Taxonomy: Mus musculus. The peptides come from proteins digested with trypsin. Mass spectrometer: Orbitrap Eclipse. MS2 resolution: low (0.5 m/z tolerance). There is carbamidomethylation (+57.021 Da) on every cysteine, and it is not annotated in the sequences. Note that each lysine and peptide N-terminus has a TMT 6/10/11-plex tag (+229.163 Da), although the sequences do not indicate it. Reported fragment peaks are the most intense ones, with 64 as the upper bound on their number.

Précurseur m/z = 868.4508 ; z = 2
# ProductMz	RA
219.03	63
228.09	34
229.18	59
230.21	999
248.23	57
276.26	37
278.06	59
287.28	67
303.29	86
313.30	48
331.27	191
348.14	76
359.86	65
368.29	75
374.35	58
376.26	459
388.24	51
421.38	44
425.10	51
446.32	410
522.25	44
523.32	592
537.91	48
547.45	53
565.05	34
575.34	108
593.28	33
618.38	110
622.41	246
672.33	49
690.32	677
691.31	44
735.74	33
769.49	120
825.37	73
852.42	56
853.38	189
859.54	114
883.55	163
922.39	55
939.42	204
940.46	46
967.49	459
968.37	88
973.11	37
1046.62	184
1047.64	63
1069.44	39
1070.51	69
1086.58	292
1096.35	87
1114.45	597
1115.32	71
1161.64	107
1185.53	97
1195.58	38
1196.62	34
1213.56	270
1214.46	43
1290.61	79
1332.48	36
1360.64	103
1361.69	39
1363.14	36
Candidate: TDEDYNFVFK 0.99
Molecular formula: C75[13C]8H120N14[15N]2O24; Theoretical neutral mass: 1734.8870 Da; Share of listed intensity explained: 71%; From protein: Ras-related protein Rab-25 (Rab25, Q9WTL2); Protein positions: 5-14; Residues whose order the peaks leave open: none
Assigned peaks:
| m/z | ion |
|---|---|
| 303.29 | a1 |
| 331.27 | b1 |
| 376.26 | y1 |
| 446.32 | b2 |
| 523.32 | y2 |
| 547.45 | a3 |
| 575.34 | b3 |
| 622.41 | y3 |
| 672.33 | b4-H2O |
| 690.32 | b4 |
| 691.31 | b4 13C |
| 769.49 | y4 |
| 825.37 | a5 |
| 853.38 | b5 |
| 859.54 | precursor-H2O++ |
| 883.55 | y5 |
| 939.42 | a6 |
| 967.49 | b6 |
| 968.37 | b6 13C |
| 1046.62 | y6 |
| 1047.64 | y6 13C |
| 1086.58 | a7 |
| 1096.35 | b7-H2O |
| 1114.45 | b7 |
| 1115.32 | b7 13C |
| 1161.64 | y7 |
| 1185.53 | a8 |
| 1195.58 | b8-H2O |
| 1213.56 | b8 |
| 1214.46 | b8 13C |
| 1290.61 | y8 |
| 1360.64 | b9 |
| 1361.69 | b9 13C |